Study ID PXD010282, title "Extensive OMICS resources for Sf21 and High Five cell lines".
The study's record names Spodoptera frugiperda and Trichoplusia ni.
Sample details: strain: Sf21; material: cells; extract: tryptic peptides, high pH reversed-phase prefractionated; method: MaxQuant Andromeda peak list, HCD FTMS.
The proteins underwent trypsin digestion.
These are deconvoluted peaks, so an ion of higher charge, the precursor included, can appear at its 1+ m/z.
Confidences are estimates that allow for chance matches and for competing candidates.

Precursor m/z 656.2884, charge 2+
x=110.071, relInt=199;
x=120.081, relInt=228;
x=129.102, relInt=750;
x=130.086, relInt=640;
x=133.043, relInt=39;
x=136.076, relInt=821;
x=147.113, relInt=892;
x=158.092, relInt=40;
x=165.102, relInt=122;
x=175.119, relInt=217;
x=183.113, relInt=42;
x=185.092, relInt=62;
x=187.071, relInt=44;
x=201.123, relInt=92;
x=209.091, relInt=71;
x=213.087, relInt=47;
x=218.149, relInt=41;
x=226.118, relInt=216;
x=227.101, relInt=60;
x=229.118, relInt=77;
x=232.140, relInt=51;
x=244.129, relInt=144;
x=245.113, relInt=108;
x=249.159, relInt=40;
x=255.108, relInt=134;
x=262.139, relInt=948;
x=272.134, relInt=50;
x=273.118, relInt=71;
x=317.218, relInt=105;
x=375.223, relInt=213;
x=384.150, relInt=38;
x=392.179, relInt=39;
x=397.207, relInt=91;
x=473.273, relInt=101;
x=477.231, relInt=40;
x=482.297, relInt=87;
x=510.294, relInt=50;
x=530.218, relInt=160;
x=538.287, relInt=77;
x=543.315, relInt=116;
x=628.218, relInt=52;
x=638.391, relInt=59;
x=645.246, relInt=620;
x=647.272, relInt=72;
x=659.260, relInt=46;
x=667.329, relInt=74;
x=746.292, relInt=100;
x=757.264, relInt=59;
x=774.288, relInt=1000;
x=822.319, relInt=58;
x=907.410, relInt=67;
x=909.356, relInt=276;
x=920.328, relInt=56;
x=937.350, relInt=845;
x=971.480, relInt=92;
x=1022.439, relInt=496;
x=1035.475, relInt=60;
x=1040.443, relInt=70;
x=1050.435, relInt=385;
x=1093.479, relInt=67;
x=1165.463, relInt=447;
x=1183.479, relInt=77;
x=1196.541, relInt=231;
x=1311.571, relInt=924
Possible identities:
1) DREEDEYLDK, 99%
Modifications: none
Formula: C54H82N14O24
Precursor mass error: -0.3 ppm
Matched intensity: 80%
Cleavages seen: 8 of 9
Precursor neutral mass: 1310.562 Da
Residues the ladder does not order: none
What each peak is: 774.288 b6; 262.139 y2; 1311.571 precursor; 147.113 y1; 937.350 b7; 136.076 immonium Y; 129.102 y1-H2O; 130.086 y1-NH3; 645.246 b5; 1022.439 y8-H2O; 1165.463 b9; 1050.435 b8; 909.356 a7; 1196.541 y9; 375.223 y3; 530.218 b4; 244.129 y2-H2O; 255.108 b2-NH3; 245.113 y2-NH3; 746.292 a6; 201.123 internal LD-CO; 538.287 y4; 229.118 internal LD; 667.329 y5; 1040.443 y8; 757.264 b6-NH3; 920.328 b7-NH3; 628.218 b5-NH3; 272.134 b2; 392.179 internal YLD; 384.150 b3-NH3